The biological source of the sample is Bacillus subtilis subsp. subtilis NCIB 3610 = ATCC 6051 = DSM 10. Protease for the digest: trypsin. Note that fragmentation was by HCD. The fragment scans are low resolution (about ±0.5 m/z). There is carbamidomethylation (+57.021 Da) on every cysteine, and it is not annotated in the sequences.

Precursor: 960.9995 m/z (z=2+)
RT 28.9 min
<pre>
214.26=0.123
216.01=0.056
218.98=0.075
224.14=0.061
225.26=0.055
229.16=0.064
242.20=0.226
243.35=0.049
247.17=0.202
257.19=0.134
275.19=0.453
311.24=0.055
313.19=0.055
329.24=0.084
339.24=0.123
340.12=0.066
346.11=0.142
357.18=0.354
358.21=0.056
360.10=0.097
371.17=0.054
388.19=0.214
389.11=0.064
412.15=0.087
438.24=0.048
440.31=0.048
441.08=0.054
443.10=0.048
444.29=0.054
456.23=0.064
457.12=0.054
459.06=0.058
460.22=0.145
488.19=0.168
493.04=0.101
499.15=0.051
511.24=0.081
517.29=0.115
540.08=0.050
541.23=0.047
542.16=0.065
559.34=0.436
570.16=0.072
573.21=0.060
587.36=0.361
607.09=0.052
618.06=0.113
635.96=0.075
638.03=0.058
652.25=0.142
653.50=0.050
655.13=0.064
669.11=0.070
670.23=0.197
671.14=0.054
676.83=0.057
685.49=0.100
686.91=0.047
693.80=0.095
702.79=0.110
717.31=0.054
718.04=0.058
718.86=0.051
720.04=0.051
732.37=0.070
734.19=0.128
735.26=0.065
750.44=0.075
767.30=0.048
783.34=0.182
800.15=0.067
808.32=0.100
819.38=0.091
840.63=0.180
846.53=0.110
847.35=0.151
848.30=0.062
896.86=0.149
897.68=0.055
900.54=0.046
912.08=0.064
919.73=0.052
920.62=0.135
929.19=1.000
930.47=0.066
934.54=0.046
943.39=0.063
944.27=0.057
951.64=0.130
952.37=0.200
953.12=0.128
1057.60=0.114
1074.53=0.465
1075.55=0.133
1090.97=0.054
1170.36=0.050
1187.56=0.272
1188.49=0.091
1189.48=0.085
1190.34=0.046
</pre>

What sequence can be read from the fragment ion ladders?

The neutral mass calculated from the precursor m/z 960.9995 and charge 2+ is 1919.984 Da.

Beginning at water plus a proton (19.018), read the y ions from the C-terminus:
y2 275.19: +256.17 = possibly K/Q + K/Q
y3 388.19: +113.00 = L/I
y4 517.29: +129.10 = E
y6 732.37: +215.08 = maybe K/Q + S, or N + T; order not shown
y7 846.53: +114.16 = N
y9 1074.53: +228.00 = maybe D + L/I, or E + V, or M + P, or N + N; order not shown
y10 1187.56: +113.03 = L/I
The whole peptide (MH+) lies 733.43 above the last y ion, matching residues not identified by this step

Starting from a proton (1.007), the b series reads from the N-terminus:
b2 242.20: +241.19 = maybe K/Q + L/I; order not shown
b3 357.18: +114.98 = D
b4 488.19: +131.01 = M
b5 587.36: +99.17 = V
b6 734.19: +146.83 = possibly F, or M(+15.99)
b7 847.35: +113.16 = L/I

The steps fix [241.19]DMV[146.83]L[228.00]N[215.08]EL[256.17], where a mass stands for residues that they leave open. L is written for L/I.

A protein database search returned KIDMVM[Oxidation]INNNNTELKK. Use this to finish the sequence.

KI weighs 241.179, for the gap of 241.19.
M[Oxidation] weighs 147.035, for the gap of 146.83.
NN weighs 228.086, for the gap of 228.00.
NT weighs 215.091, for the gap of 215.08.
KK weighs 256.190, for the gap of 256.17.
Whole peptide: calculated 1919.981 Da, measured 1919.984.

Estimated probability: 0.99
Identified fragments: 275.19 -> y2, 388.19 -> y3, 517.29 -> y4, 732.37 -> y6, 846.53 -> y7, 1074.53 -> y9, 1187.56 -> y10, 840.63 -> y14 2+, 896.86 -> y15 2+, 242.20 -> b2, 357.18 -> b3, 488.19 -> b4, 587.36 -> b5, 734.19 -> b6, 847.35 -> b7, 652.25 -> b11 2+, 702.79 -> b12 2+, 257.19 -> y2-H2O, 224.14 -> b2-H2O, 339.24 -> b3-H2O, 214.26 -> a2, 329.24 -> a3, 460.22 -> a4, 559.34 -> a5, 819.38 -> a7, 358.21 -> b3 isotope, 389.11 -> y3 isotope, 735.26 -> b6 isotope, 848.30 -> b7 isotope, 1188.49 -> y10 isotope